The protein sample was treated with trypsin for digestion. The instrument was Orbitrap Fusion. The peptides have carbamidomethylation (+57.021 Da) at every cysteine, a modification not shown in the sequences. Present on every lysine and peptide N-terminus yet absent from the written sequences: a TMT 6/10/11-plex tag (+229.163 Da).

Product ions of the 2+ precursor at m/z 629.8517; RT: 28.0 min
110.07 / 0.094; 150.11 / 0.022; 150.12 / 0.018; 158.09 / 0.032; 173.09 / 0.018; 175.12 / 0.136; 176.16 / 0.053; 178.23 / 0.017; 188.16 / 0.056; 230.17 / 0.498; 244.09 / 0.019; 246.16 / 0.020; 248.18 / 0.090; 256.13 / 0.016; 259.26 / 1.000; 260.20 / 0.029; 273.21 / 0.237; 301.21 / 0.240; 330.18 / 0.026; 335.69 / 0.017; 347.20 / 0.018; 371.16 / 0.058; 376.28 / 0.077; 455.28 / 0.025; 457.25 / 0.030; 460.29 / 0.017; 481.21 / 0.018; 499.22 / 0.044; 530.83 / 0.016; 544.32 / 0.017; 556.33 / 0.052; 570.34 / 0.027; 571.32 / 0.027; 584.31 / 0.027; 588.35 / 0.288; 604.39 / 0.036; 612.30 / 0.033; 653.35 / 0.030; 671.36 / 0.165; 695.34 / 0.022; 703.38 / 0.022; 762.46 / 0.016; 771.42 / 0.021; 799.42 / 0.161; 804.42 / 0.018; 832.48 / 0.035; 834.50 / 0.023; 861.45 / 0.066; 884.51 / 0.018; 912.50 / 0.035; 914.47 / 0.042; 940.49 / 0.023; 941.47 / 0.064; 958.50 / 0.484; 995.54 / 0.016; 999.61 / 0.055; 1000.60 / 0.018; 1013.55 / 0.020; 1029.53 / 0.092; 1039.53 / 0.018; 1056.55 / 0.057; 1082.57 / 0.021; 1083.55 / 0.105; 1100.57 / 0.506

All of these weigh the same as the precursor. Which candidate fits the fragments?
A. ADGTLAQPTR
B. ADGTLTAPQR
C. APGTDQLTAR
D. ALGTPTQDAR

Answer: C
How many b and y ions match? 3 for A, 3 for B, 16 for C and 5 for D.

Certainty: very high, 99%
What each peak is: 175.12 [y1]; 246.16 [y2]; 347.20 [y3]; 460.29 [y4]; 588.35 [y5]; 703.38 [y6]; 804.42 [y7]; 861.45 [y8]; 958.50 [y9]; 301.21 [b1]; 455.28 [b3]; 556.33 [b4]; 671.36 [b5]; 799.42 [b6]; 912.50 [b7]; 1013.55 [b8]; 158.09 [y1-NH3]; 330.18 [y3-NH3]; 570.34 [y5-H2O]; 571.32 [y5-NH3]; 940.49 [y9-H2O]; 941.47 [y9-NH3]; 653.35 [b5-H2O]; 995.54 [b8-H2O]; 273.21 [a1]; 771.42 [a6]; 884.51 [a7]; 173.09 [int. TA]; 244.09 [int. DQ]; 256.13 [int. PGT]; 371.16 [int. PGTD]; 499.22 [int. PGTDQ]; 612.30 [int. PGTDQL]; 230.17 [intact tag]